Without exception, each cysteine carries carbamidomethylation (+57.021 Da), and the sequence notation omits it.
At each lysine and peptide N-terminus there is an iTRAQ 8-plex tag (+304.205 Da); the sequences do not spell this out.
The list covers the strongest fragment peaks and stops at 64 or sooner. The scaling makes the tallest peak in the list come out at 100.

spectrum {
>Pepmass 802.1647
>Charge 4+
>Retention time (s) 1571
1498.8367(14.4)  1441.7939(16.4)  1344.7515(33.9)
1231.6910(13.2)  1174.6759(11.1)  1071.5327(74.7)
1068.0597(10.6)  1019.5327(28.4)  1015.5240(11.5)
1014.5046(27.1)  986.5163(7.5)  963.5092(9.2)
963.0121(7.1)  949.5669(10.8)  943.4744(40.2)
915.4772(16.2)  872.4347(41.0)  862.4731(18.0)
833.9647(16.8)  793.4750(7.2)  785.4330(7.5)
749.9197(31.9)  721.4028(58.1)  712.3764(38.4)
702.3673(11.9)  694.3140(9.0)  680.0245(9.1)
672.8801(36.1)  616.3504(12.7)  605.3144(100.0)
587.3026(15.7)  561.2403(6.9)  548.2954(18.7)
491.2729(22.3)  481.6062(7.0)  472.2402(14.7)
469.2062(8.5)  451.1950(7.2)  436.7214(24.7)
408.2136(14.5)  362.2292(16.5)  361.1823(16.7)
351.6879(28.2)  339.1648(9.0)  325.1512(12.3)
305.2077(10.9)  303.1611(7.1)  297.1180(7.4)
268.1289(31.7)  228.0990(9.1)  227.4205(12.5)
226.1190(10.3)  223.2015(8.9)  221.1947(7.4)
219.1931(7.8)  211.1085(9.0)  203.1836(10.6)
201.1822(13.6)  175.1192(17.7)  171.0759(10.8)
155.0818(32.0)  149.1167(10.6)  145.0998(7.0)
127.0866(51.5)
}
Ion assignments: {"175.1192": "y1", "361.1823": "y3", "793.4750": "y4", "949.5669": "y6", "1174.6759": "y8", "1231.6910": "y9", "616.3504": "y9^2+", "1344.7515": "y10", "672.8801": "y10^2+", "1441.7939": "y11", "721.4028": "y11^2+", "1498.8367": "y12", "749.9197": "y12^2+", "785.4330": "y13^2+", "833.9647": "y14^2+", "862.4731": "y15^2+", "963.0121": "y18^2+", "1019.5327": "y19^2+", "680.0245": "y19^3+", "1068.0597": "y20^2+", "712.3764": "y20^3+", "362.2292": "b1", "491.2729": "b2", "548.2954": "b3", "605.3144": "b4", "702.3673": "b5", "872.4347": "b7", "943.4744": "b8", "1014.5046": "b9", "1071.5327": "b10", "587.3026": "b4-H2O", "915.4772": "a8", "986.5163": "a9", "127.0866": "internal-GP-CO", "155.0818": "internal-GP", "171.0759": "internal-P[Oxidation]G", "211.1085": "internal-PP[Oxidation]", "226.1190": "internal-PQ", "228.0990": "internal-P[Oxidation]GG", "268.1289": "internal-GPP[Oxidation]", "325.1512": "internal-GGPP[Oxidation]", "339.1648": "internal-PP[Oxidation]GA", "963.5092": "y18^2+ isotope"}
Proposed peptides:
  GEGGPP[Oxidation]GAAGPP[Oxidation]GGSGPAGPP[Oxidation]GPQGVKGER (more likely than not, 75%)
Precursor neutral mass: 3204.630 Da

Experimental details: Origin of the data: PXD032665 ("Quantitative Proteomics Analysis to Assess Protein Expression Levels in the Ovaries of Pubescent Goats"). The sample material stems from Capra hircus. Sample details: strain: Anhui white goat; material: ovary; itraq mix: prepubertal and pubertal ovaries. Digestion was done with trypsin. These spectra were measured on Q Exactive HF.